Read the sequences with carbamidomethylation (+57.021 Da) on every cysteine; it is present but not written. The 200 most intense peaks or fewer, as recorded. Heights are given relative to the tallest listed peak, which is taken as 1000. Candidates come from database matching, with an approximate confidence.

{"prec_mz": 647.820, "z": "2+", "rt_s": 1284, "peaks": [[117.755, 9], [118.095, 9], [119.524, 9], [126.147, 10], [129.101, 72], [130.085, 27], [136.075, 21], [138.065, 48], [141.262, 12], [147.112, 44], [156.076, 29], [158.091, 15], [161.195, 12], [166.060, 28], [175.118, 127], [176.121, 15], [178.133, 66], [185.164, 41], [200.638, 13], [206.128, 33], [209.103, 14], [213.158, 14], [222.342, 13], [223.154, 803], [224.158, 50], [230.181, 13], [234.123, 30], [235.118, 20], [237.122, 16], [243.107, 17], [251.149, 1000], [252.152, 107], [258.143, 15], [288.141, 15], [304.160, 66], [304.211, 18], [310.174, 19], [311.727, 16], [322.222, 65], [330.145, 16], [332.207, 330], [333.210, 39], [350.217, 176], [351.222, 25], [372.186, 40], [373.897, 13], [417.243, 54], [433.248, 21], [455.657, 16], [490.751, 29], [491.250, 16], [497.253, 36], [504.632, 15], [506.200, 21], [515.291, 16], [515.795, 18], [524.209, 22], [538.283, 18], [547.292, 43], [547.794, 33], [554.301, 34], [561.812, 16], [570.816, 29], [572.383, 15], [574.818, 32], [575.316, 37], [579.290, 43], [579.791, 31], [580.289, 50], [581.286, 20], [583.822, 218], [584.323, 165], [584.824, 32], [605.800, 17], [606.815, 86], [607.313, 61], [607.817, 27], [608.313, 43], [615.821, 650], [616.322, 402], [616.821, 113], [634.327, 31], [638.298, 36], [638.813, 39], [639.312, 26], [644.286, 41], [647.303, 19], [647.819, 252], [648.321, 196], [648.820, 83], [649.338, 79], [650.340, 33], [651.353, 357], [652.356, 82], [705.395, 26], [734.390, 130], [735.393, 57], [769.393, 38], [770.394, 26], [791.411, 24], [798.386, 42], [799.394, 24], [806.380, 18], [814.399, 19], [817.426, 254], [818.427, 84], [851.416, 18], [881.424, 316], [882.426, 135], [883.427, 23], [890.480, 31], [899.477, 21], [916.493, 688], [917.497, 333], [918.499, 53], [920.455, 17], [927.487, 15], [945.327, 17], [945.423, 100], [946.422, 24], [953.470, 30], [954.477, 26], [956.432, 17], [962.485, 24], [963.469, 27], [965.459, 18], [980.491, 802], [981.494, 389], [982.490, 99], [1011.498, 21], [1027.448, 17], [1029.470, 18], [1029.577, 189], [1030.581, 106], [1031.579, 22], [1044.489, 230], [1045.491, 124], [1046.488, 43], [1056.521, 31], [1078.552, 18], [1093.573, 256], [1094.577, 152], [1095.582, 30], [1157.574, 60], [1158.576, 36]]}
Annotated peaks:
175.118  y1 +R
304.160  y2 +E
417.243  y3 +I
554.301  y4 +H
651.353  y5 +P
798.386  y6 +M[Oxidation]
945.423  y7 +M[Oxidation]
1044.489  y8 +V
1157.574  y9 +L
579.290  y9++
251.149  b2 +HL
350.217  b3 +V
497.253  b4 +M[Oxidation]
644.286  b5 +M[Oxidation]
158.091  y1-NH3
634.327  y5-NH3
734.390  y6-CH4SO
881.424  y7-CH4SO
980.491  y8-CH4SO
1093.573  y9-CH4SO
547.292  y9-CH4SO++
332.207  b3-H2O
580.289  b5-CH4SO
814.399  b7-CH4SO
927.487  b8-CH4SO
1056.521  b9-CH4SO
223.154  a2
322.222  a3
615.821  parent-CH4SO++
638.813  parent-H2O++
647.819  parent++
185.164  int(LV-CO)
213.158  int(LV)
235.118  int(PH)
176.121  y1 13C
224.158  a2 13C
252.152  b2 13C
333.210  b3-H2O 13C
351.222  b3 13C
547.794  y9-CH4SO++ 13C
579.791  y9++ 13C
616.322  parent-CH4SO++ 13C
616.821  parent-CH4SO++ 13C2
639.312  parent-H2O++ 13C
648.321  parent++ 13C
648.820  parent++ 13C2
652.356  y5 13C
735.393  y6-CH4SO 13C
799.394  y6 13C
882.426  y7-CH4SO 13C
883.427  y7-CH4SO 13C2
946.422  y7 13C
981.494  y8-CH4SO 13C
982.490  y8-CH4SO 13C2
1045.491  y8 13C
1046.488  y8 13C2
1094.577  y9-CH4SO 13C
1095.582  y9-CH4SO 13C2
1158.576  y9 13C
ID: HLVM[Oxidation]M[Oxidation]PHIER
Certainty: almost certain, 99%
Not ruled out: nothing close
Modifications: oxidation on M4 and oxidation on M5; Calculated monoisotopic mass: 1293.6322 Da; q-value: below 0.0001; Measured neutral mass: 1293.625 Da

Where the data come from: Organism of origin: Flavobacterium johnsoniae UW101. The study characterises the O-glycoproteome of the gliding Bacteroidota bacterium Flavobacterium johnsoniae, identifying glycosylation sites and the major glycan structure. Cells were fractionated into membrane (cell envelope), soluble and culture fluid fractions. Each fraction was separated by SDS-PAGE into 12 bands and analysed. Conditions of this sample: strain: UW101; material: soluble fraction; extract: SDS-PAGE gel bands, trypsin digest. The enzyme used for digestion was trypsin. Acquisition was done on Orbitrap Fusion Lumos.